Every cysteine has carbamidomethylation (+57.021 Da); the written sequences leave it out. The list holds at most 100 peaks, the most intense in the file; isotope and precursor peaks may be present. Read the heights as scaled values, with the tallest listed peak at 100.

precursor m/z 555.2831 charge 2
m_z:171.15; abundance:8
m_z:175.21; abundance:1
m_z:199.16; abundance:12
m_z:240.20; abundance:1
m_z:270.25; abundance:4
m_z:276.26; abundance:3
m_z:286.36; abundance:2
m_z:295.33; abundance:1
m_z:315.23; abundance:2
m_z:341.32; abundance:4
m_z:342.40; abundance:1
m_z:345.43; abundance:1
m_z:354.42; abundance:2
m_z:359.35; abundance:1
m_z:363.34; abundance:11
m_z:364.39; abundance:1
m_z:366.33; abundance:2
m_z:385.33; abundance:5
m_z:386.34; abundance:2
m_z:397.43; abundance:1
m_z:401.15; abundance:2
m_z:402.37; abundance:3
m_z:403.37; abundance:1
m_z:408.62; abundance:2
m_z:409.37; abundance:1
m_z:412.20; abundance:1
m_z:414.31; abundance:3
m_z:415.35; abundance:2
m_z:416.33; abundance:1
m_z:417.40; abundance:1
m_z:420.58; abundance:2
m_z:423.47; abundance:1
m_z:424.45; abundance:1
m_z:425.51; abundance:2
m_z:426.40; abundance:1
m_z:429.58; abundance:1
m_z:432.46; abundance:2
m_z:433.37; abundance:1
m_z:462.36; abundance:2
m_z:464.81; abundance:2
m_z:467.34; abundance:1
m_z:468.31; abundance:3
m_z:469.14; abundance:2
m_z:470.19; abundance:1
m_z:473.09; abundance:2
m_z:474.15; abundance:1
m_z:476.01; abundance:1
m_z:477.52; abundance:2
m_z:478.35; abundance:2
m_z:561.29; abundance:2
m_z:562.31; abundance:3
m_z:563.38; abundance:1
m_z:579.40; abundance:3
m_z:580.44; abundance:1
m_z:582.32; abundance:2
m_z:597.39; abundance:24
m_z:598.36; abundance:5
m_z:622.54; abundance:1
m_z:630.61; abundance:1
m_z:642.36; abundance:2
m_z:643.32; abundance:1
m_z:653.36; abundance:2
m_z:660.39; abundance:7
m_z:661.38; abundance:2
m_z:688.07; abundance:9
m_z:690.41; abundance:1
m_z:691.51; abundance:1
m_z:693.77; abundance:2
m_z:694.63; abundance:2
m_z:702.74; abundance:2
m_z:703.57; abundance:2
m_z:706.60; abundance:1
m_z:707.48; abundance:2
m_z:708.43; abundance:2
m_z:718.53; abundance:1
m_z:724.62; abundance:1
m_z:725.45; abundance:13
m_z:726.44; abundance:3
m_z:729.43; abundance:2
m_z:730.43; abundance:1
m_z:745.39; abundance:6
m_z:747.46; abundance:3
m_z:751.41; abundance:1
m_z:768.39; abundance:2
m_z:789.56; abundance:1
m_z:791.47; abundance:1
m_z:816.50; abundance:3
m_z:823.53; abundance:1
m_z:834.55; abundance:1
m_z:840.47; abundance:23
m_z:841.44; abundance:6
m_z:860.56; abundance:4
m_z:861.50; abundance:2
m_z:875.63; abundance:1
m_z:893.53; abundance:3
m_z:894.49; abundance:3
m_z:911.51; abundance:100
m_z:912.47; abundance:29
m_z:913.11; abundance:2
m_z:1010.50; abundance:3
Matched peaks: a2 = 171.15, b2 = 199.16, b3 = 270.25, y2 = 276.26, y3 = 363.34, y3 iso1 = 364.39, b4 = 385.33, b4 iso1 = 386.34, y5-18 = 579.40, y5-18 iso1 = 580.44, y5 = 597.39, y5 iso1 = 598.36, b6 = 660.39, b6 iso1 = 661.38, y6-17 = 708.43, y6 = 725.45, y6 iso1 = 726.44, b7-18 = 729.43, b7 = 747.46, b8-18 = 816.50, y7 = 840.47, y7 iso1 = 841.44, y8-18 = 893.53, y8 = 911.51, y8 iso1 = 912.47, y9 = 1010.50
Possible peptides:
  VVADQFSSTR (high, 99%)
Modified residues: none
Molecular formula: C47H76N14O17
Calculated monoisotopic mass: 1108.5513 Da
Share of listed intensity explained: 67%
Bond coverage: 8 of 9
Protein match: Penicillin-binding protein 1A (mrcA, Q6MRC8)
Taxon: Bdellovibrio bacteriovorus
Neutral mass: 1108.552 Da
Stretches of unproven order: T9-R10

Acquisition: The sample: organism: Bdellovibrio bacteriovorus; material: cells; extract: sucrose gradient top fraction (soluble cytosolic proteins); method: LTQ Orbitrap Velos, CID, 120 min stepped gradient. The protease here was trypsin. Fragmentation used: CID. Low-resolution MS/MS; allow 0.5 m/z on fragment masses.